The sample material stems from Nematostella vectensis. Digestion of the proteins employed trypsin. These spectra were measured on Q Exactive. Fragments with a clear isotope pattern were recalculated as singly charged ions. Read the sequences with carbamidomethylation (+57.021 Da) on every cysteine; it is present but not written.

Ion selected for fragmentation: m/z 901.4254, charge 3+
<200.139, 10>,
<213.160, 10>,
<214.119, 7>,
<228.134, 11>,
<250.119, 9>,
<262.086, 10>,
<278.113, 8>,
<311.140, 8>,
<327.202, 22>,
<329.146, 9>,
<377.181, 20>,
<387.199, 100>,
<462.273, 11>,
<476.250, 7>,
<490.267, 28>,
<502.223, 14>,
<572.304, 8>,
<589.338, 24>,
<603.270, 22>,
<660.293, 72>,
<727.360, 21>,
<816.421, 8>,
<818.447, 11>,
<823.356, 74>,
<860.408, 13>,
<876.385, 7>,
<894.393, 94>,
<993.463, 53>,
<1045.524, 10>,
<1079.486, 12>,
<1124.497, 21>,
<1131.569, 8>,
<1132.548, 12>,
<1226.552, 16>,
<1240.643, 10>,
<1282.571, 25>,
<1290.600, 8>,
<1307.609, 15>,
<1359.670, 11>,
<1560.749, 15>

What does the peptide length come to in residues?
The peptide has 25 residues.

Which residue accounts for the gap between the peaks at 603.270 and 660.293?
It works out to 57.023, which fits glycine (G) (residue mass 57.021).

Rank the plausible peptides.
IVNYVTQSTDEGLGTMVAYGTDPDR
Confidence in the match: 0.99
Not ruled out: none in contention

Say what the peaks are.
213.16 b_2
214.12 internal VN
228.13 internal GLG
250.12 internal NY-28
278.11 internal NY
327.20 b_3
377.18 internal VNY
387.20 y_3
462.27 a_4
476.25 internal VNYV
490.27 b_4
502.22 y_4
572.30 b_5-17
589.34 b_5
603.27 y_5
660.29 y_6
818.45 b_7
823.36 y_7
876.39 y_8-18
894.39 y_8
993.46 y_9
1124.50 y_10
1282.57 y_12
1307.61 b_12
1560.75 b_15-18